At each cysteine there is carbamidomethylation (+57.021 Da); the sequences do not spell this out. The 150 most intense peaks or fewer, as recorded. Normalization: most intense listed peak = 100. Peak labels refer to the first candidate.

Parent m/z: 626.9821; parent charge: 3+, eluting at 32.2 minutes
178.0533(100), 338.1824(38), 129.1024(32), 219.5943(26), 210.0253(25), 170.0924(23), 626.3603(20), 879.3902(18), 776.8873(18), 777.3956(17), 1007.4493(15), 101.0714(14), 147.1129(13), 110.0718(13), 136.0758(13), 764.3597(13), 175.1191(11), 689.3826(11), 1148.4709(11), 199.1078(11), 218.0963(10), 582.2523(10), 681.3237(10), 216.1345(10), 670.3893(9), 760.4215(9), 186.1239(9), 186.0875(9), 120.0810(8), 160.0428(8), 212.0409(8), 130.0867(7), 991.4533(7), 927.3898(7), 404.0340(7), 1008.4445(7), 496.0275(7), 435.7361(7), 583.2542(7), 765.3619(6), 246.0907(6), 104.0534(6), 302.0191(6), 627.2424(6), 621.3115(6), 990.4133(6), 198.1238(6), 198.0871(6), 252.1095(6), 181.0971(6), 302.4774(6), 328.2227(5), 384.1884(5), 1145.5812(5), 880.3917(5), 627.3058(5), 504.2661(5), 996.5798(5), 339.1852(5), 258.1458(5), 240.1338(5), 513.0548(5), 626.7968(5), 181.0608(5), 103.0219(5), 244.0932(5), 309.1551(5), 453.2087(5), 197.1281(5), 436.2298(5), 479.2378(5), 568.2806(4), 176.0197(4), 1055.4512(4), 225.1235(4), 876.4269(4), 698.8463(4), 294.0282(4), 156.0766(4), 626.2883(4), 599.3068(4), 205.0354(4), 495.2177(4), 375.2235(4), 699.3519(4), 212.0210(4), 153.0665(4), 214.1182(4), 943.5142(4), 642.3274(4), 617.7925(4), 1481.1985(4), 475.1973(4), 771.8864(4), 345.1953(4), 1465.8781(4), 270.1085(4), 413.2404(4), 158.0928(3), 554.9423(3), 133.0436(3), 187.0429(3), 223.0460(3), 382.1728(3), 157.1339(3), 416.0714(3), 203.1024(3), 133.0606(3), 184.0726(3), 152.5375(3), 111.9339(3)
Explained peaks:
* 129.10 = y1-H2O
* 776.89 = y15^2
* 777.40 = y15^2 isotope
* 101.07 = Q immonium
* 147.11 = y1
* 110.07 = H immonium
* 689.38 = y6
* 199.11 = b2
* 760.42 = y7
* 130.09 = y1-NH3
* 991.45 = b10
* 435.74 = y8-H2O^2
* 621.31 = parent-NH3^3
* 181.10 = b2-H2O
* 384.19 = b4
* 1145.58 = y11
* 504.27 = y4
* 258.15 = y2-H2O
* 309.16 = b3-H2O
* 436.23 = y8-NH3^2
* 876.43 = b9
* 698.85 = y13^2
* 375.22 = y3
* 699.35 = y13^2 isotope
* 345.20 = y6^2
Candidate: (+27.99)-LGQGVNHAADQAGKEVEK
Probability correct: 80%
Measured neutral mass: 1877.924 Da

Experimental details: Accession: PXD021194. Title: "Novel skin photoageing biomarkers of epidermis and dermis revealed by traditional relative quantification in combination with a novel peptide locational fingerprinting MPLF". Organism of origin: Homo sapiens. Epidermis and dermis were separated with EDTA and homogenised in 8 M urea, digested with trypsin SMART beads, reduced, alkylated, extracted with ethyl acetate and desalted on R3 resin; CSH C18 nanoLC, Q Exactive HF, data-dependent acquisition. The sample: material: skin epidermis. The proteins underwent trypsin digestion. Fragmented using HCD.